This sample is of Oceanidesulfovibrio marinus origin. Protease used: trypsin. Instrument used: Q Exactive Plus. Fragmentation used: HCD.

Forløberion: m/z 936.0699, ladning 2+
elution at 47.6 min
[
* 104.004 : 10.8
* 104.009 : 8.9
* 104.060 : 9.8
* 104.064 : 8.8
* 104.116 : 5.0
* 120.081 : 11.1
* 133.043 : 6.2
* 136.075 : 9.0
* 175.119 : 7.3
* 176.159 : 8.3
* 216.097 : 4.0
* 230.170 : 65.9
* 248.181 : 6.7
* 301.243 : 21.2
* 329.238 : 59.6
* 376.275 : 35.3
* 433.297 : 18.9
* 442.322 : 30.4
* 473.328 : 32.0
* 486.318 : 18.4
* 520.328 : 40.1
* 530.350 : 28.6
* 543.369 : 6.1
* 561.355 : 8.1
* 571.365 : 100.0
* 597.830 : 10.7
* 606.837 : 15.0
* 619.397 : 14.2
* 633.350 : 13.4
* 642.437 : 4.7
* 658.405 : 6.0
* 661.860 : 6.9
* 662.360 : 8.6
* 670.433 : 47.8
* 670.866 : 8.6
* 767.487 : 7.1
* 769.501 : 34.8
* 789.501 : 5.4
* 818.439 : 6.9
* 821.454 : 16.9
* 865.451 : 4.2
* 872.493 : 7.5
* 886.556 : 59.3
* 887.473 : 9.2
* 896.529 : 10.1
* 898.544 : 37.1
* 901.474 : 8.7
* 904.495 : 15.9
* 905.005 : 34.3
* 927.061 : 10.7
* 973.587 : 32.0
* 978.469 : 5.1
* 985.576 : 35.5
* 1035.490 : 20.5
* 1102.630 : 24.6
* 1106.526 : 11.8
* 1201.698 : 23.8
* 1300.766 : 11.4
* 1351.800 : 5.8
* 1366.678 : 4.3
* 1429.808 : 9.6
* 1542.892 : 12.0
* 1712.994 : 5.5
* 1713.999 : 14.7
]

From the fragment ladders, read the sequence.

The precursor at m/z 936.0699, charge 2+, has a neutral mass of 1870.125 Da.

The y series is read from the C-terminus and starts from water plus a proton (19.018):
y1 376.275: +357.257 = K(+229.16)
y2 433.297: +57.022 = G
y3 520.328: +87.031 = S
y4 619.397: +99.069 = V
y6 789.501: +170.104 = a gap that fits A + V, or G + L/I (order open)
y7 886.556: +97.055 = P
y8 973.587: +87.031 = S
y9 1102.630: +129.043 = E
y10 1201.698: +99.068 = V
y11 1300.766: +99.068 = V
y12 1429.808: +129.042 = E
y13 1542.892: +113.084 = L/I
Taking the last y ion from MH+ leaves 328.24 = V with the terminal +229.16

b ladder (N-terminus first), start = proton (1.007):
b1 329.238: +328.231 = V with the terminal +229.16
b2 442.322: +113.084 = L/I
b3 571.365: +129.043 = E
b4 670.433: +99.068 = V
b5 769.501: +99.068 = V
b6 898.544: +129.043 = E
b7 985.576: +87.032 = S
b? 1351.800: +366.224 = an open gap
Step from the last b ion to MH+ less water: 501.32 = an open gap

The steps fix (tmt)-VLEVVESP[170.104]VSGK(tmt), where a mass stands for residues that they leave open. I and L are not distinguished.

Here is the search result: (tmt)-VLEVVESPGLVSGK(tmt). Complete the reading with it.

GL weighs 170.106, for the gap of 170.104.
Its calculated mass is 1870.118 Da, and the precursor gives 1870.125.

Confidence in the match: 0.99
Fragment assignments:
| m/z | ion |
|---|---|
| 376.28 | y1 +K(tmt) |
| 433.30 | y2 +G |
| 520.33 | y3 +S |
| 619.40 | y4 +V |
| 789.50 | y6 +GL |
| 886.56 | y7 +P |
| 973.59 | y8 +S |
| 1102.63 | y9 +E |
| 1201.70 | y10 +V |
| 1300.77 | y11 +V |
| 1429.81 | y12 +E |
| 1542.89 | y13 +L |
| 329.24 | b1 +(tmt)-V |
| 442.32 | b2 +L |
| 571.37 | b3 +E |
| 670.43 | b4 +V |
| 769.50 | b5 +V |
| 898.54 | b6 +E |
| 985.58 | b7 +S |
| 1351.80 | b11 |
| 301.24 | a1 |
| 543.37 | a3 |
| 642.44 | a4 |
| 927.06 | p-H2O++ |
| 230.17 | whole tag |